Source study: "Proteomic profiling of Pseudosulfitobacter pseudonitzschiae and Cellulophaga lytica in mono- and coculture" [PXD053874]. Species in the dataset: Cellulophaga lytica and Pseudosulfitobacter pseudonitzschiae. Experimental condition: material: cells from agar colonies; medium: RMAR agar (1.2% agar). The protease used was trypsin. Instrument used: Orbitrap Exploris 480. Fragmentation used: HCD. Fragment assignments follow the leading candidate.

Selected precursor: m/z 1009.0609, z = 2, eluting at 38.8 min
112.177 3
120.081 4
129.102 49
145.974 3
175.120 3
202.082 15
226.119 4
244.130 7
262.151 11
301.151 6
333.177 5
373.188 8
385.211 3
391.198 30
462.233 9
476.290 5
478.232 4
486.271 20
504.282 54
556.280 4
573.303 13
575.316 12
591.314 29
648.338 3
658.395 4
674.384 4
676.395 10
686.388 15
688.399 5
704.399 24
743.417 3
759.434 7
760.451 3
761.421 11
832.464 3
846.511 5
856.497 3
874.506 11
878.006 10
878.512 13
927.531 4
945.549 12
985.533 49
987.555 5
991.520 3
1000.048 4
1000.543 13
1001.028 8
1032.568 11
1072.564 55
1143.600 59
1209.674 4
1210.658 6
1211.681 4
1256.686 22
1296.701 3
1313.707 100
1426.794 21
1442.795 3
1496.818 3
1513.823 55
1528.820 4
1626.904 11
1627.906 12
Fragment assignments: 1313.71 [y13], 1143.60 [y11], 1072.56 [y10], 1513.82 [y15], 504.28 [b4], 985.53 [y9], 391.20 [b3], 591.31 [b5], 704.40 [b6], 1256.69 [y12], 1426.79 [y14], 486.27 [b4-H2O], 686.39 [b6-H2O], 878.51 [y17++ 13C], 1000.54 [precursor-NH3++], 573.30 [b5-H2O], 1627.91 [b16 13C], 945.55 [b9], 575.32 [y5], 1032.57 [b10], 1626.90 [b16], 761.42 [b7], 262.15 [y2], 874.51 [b8], 878.01 [y17++], 462.23 [y4], 373.19 [b3-H2O], 244.13 [DK internal], 759.43 [y7], 476.29 [a4], 846.51 [a8], 688.40 [y6], 120.08 [imm(F)], 927.53 [b9-H2O], 1000.05 [precursor-H2O++], 1442.80 [b14], 175.12 [y1], 856.50 [b8-H2O]
Candidate: FDKISIGLASPEAILAESR
ID confidence: fairly high
Theoretical neutral mass: 2016.0892 Da
Share of listed intensity explained: 82%
Bonds covered: 16 of 18
Protein match: DNA-directed RNA polymerase subunit beta' (rpoC, F0RA29)
Measured neutral mass: 2016.107 Da